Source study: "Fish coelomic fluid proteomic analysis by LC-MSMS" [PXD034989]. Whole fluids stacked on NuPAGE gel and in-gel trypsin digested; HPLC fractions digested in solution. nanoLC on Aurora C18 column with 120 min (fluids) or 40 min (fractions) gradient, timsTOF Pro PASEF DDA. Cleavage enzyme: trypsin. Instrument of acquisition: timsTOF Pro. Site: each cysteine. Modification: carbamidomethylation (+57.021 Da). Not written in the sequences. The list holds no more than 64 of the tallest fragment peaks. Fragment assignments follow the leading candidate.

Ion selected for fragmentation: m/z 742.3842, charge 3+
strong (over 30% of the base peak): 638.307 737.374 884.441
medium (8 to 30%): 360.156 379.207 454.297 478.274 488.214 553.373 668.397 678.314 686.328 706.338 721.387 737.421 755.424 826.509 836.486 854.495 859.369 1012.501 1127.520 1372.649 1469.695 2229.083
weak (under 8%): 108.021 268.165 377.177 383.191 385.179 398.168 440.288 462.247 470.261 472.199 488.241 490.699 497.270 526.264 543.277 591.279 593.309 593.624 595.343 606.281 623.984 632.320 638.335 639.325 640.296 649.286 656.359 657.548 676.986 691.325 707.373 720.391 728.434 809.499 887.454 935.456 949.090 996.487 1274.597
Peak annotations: internal PFD (360.16) | y3 (379.21) | b4 (440.29) | internal LQLD (470.26) | y4 (478.27) | internal PFDQ (488.21) | b5 (553.37) | y5 (638.31) | b6 (668.40) | y11^2 (686.33) | y6 (737.37) | b7-H2O (737.42) | b7 (755.42) | b8-H2O (836.49) | b8 (854.50) | y7 (884.44) | y8 (1012.50) | y9 (1127.52) | y10 (1274.60)
Sequence: VVLQLDSVPFDQFVCVGFR
Posterior probability: 99%
Formula: C103H157N25O28S | Calculated monoisotopic mass: 2224.1351 Da | Explained intensity: 59% | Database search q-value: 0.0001 | Measured neutral mass: 2224.131 Da